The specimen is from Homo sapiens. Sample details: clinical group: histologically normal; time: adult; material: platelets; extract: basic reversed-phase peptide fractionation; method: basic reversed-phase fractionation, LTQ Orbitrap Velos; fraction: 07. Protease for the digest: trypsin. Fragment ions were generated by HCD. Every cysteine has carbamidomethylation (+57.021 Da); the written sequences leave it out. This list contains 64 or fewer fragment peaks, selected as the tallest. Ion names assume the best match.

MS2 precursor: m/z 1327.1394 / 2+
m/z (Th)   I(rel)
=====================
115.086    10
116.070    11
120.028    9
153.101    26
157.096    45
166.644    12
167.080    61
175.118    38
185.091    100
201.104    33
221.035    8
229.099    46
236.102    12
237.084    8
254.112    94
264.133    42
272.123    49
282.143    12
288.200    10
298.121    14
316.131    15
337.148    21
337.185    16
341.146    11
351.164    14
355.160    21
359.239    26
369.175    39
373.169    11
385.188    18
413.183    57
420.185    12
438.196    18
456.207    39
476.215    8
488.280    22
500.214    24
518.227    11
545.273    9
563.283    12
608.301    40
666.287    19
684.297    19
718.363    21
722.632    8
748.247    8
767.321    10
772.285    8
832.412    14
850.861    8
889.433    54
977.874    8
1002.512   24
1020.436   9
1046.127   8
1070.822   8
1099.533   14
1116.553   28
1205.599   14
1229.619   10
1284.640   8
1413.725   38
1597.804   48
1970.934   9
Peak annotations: 175.118: y(1) +R | 288.200: y(2) +I | 359.239: y(3) +A | 488.280: y(4) +E | 718.363: y(6) +TE | 832.412: y(7) +N | 889.433: y(8) +G | 1002.512: y(9) +L | 1116.553: y(10) +N | 1413.725: y(13) +PSL | 1597.804: y(15) +PS | 1099.533: y(21)²⁺ | 185.091: b(2) +PS | 272.123: b(3) +S | 369.175: b(4) +P | 456.207: b(5) +S | 684.297: b(7) +PM | 167.080: b(2)-H2O | 254.112: b(3)-H2O | 351.164: b(4)-H2O | 438.196: b(5)-H2O | 666.287: b(7)-H2O | 157.096: a(2) | 201.104: internal PM-CO | 229.099: internal PM | 264.133: internal PSP-H2O | 282.143: internal PSP | 298.121: internal SPM-H2O | 316.131: internal SPM | 373.169: internal PSST | 413.183: internal PSPM | 500.214: internal PMPSS
Peptide matches:
#1 PSSPSPMPSSTPSPSLNLGNTEEAIR (99%)
Modified residues: none
Molecular formula: C111H181N31O42S
Error: -2.2 ppm
Backbone bonds with an ion: 16 of 25
From protein: Caveolae-associated protein 2 (CAVIN2, O95810)
Position in protein: 23-48
Protein's organism: Homo sapiens
Order not fixed by the main ion series: P1-S2, P6-M7, P8-T11, P12-S13, P14-L16, T21-E22